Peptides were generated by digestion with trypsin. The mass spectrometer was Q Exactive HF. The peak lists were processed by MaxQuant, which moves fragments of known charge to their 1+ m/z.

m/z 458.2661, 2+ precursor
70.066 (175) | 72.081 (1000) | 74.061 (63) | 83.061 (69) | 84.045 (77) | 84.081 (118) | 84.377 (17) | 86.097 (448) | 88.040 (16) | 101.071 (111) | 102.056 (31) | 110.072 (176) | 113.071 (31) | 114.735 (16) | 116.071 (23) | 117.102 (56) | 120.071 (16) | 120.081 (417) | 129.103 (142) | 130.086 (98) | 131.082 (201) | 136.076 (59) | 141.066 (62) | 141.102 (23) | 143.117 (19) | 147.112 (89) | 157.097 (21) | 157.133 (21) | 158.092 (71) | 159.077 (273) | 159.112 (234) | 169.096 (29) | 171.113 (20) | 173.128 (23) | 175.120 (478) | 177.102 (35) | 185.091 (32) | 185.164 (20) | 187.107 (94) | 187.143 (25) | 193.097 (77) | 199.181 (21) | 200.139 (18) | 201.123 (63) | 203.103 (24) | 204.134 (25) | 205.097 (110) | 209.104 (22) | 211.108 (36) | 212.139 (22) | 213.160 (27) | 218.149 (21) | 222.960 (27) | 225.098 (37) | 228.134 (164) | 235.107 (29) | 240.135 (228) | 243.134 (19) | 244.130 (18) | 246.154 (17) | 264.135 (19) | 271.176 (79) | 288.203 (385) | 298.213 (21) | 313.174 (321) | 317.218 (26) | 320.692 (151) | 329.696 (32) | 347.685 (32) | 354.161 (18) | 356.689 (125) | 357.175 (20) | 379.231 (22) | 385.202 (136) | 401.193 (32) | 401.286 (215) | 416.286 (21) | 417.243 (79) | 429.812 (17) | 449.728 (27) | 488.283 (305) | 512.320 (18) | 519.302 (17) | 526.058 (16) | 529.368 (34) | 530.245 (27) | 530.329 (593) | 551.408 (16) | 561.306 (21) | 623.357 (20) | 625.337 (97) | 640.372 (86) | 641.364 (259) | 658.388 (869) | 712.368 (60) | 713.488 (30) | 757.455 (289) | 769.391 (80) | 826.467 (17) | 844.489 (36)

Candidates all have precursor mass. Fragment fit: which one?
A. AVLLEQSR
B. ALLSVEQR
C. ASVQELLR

C, peptide ASVQELLR. b and y ion matches: 3 for A, 3 for B and 10 for C.

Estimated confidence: 99%
Annotated peaks: 175.120 = y1, 288.203 = y2, 401.286 = y3, 530.329 = y4, 658.388 = y5, 329.696 = y5 2+, 757.455 = y6, 379.231 = y6 2+, 844.489 = y7, 159.077 = b2, 158.092 = y1-NH3, 271.176 = y2-NH3, 512.320 = y4-H2O, 640.372 = y5-H2O, 641.364 = y5-NH3, 320.692 = y5-H2O 2+, 141.066 = b2-H2O, 240.135 = b3-H2O, 131.082 = a2, 159.112 = internal SV-CO, 169.096 = internal SV-H2O, 187.107 = internal SV, 200.139 = internal VQ-CO, 228.134 = internal VQ, 243.134 = internal EL, 357.175 = internal VQE, 72.081 = Imm-V, 84.045 = Imm-E-H2O, 86.097 = Imm-L/I, 101.071 = Imm-Q, 102.056 = Imm-E